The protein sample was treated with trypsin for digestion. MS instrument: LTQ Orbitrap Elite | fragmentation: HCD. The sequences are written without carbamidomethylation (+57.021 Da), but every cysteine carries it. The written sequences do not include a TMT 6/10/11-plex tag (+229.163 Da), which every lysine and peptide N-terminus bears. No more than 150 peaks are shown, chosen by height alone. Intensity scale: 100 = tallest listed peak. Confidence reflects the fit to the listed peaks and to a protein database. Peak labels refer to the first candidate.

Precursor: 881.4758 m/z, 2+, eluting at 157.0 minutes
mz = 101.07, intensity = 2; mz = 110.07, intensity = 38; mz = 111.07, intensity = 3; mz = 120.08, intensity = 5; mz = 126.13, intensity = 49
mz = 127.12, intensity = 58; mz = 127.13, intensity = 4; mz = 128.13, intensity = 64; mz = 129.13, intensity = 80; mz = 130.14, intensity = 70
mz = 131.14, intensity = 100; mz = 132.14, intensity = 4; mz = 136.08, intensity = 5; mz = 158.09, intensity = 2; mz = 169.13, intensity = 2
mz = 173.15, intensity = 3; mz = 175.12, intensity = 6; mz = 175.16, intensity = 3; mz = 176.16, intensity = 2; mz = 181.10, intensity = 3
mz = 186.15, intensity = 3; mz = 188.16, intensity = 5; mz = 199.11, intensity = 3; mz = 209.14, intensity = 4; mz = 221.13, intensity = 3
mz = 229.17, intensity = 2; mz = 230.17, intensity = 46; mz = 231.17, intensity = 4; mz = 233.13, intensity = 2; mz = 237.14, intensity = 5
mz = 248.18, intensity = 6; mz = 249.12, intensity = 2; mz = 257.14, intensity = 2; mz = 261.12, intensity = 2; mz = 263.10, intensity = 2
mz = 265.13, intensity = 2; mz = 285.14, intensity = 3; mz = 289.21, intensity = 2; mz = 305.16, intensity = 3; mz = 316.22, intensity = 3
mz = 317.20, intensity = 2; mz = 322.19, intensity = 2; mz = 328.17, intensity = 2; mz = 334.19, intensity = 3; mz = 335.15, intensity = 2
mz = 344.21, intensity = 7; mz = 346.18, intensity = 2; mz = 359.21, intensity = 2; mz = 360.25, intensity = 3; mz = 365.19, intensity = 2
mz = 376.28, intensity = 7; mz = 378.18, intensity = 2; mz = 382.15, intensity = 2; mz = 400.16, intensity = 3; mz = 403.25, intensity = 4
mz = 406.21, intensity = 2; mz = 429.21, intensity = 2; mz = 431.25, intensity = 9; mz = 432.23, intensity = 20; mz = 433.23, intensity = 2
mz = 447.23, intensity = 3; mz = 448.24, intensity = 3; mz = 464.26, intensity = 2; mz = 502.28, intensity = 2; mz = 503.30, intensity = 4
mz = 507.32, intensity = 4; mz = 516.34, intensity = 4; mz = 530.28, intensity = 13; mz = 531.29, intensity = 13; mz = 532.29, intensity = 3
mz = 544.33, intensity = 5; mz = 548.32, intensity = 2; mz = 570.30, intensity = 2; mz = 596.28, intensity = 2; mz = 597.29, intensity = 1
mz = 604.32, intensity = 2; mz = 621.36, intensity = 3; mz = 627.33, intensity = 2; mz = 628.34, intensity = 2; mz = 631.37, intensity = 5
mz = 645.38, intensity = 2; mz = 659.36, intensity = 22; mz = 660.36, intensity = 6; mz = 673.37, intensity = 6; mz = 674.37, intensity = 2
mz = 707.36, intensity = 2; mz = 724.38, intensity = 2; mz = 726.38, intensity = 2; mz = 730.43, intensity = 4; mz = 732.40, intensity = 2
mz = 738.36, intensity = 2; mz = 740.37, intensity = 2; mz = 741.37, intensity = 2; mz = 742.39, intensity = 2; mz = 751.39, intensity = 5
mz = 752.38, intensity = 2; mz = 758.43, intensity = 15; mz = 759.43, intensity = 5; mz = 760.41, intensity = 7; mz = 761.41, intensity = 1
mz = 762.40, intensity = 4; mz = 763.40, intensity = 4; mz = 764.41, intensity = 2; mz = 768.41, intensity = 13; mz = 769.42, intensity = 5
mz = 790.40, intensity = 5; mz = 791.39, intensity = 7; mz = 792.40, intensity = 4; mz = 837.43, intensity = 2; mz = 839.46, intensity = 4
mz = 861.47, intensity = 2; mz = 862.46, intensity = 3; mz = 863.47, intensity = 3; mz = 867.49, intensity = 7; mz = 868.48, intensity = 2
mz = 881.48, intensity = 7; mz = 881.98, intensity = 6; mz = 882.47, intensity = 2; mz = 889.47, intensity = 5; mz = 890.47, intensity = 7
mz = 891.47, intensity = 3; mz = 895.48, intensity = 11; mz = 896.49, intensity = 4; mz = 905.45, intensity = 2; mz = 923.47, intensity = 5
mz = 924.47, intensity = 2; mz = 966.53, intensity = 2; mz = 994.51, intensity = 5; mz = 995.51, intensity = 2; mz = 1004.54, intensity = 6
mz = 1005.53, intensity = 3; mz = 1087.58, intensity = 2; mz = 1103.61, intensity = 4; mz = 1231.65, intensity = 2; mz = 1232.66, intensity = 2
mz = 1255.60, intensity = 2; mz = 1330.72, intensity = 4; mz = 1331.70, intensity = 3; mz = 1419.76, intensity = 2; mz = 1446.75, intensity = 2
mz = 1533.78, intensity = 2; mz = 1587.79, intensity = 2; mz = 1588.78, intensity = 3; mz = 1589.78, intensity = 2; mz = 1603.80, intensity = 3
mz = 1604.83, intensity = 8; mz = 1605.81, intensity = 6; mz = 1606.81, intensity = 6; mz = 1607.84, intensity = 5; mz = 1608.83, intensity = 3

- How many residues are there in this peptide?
  The peptide has 13 residues.

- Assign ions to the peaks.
  175.12 y1, 322.19 y2, 570.30 y4, 768.41 y6, 867.49 y7, 1004.54 y8, 1103.61 y9, 1231.65 y10, 1330.72 y11, 317.20 b1, 432.23 b2, 531.29 b3, 659.36 b4, 758.43 b5, 895.48 b6, 448.24 b6++, 158.09 y1-NH3, 305.16 y2-NH3, 406.21 y3-NH3, 751.39 y6-NH3, 289.21 a1, 503.30 a3, 631.37 a4, 730.43 a5, 881.48 precursor++, 328.17 int. PTF-H2O, 334.19 int. HVP, 346.18 int. PTF, 365.19 int. QVH, 447.23 int. PTFT, 464.26 int. VQVH, 101.07 immonium Q, 110.07 immonium H, 120.08 immonium F, 230.17 tag ion, 126.13 reporter, 127.12 reporter, 127.13 reporter, 128.13 reporter, 129.13 reporter, 130.14 reporter, 131.14 reporter, 111.07 immonium H isotope, 132.14 reporter isotope, 231.17 tag ion isotope, 433.23 b2 isotope, 532.29 b3 isotope, 660.36 b4 isotope, 759.43 b5 isotope, 769.42 y6 isotope, 881.98 precursor++ isotope, 882.47 precursor++ 2nd isotope, 896.49 b6 isotope, 1232.66 y10 isotope

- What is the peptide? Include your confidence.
  SDVQVHVPTFTFR (99%)

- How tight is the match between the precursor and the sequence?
  theoretical_mz=881.4779; error=-2.4 ppm.

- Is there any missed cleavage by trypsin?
  No missed cleavages.

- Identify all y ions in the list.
  y1, y2, y4, y6, y7, y8, y9, y10 and y11.